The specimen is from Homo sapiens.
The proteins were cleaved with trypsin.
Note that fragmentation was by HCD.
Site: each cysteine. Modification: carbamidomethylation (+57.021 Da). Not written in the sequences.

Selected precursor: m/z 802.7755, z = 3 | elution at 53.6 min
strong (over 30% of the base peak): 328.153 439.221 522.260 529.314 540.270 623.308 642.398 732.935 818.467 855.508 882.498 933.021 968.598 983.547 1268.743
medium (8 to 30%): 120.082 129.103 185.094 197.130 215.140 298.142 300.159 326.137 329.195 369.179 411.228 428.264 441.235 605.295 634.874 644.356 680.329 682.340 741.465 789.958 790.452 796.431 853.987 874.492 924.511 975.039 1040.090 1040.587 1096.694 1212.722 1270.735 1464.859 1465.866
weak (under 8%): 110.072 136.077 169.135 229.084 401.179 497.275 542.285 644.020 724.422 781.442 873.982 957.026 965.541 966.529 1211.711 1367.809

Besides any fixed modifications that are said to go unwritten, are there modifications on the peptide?
Yes. Modification(s): acetylation on the N-terminus.

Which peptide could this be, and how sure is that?
(ac)-ADVLTTGAGNPVGDKLNVITVGPR (99%)

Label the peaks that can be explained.
169.135 int PV-CO, 197.130 int PV, 215.140 int LT, 229.084 b2, 300.159 a3, 328.153 b3, 329.195 y3, 369.179 int PVGD, 428.264 y4, 441.235 b4, 497.275 int PVGDK, 529.314 y5, 542.285 b5, 634.874 y12++, 642.398 y6, 682.340 b7-H2O, 724.422 y14-NH3++, 732.935 y14++, 741.465 y7, 781.442 y15-NH3++, 789.958 y15++, 818.467 y16++, 853.987 y17++, 855.508 y8, 873.982 y18-NH3++, 874.492 y18-NH3++ isotope, 882.498 y18++, 924.511 y19-NH3++, 933.021 y19++, 968.598 y9, 975.039 y20-NH3++, 983.547 y20++, 1040.090 y21++, 1040.587 y21++ isotope, 1096.694 y10, 1211.711 y11, 1212.722 y11 isotope, 1268.743 y12, 1367.809 y13, 1464.859 y14, 1465.866 y14 isotope

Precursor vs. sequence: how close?
Compared with the calculated m/z (802.7711), the error amounts to +5.5 ppm.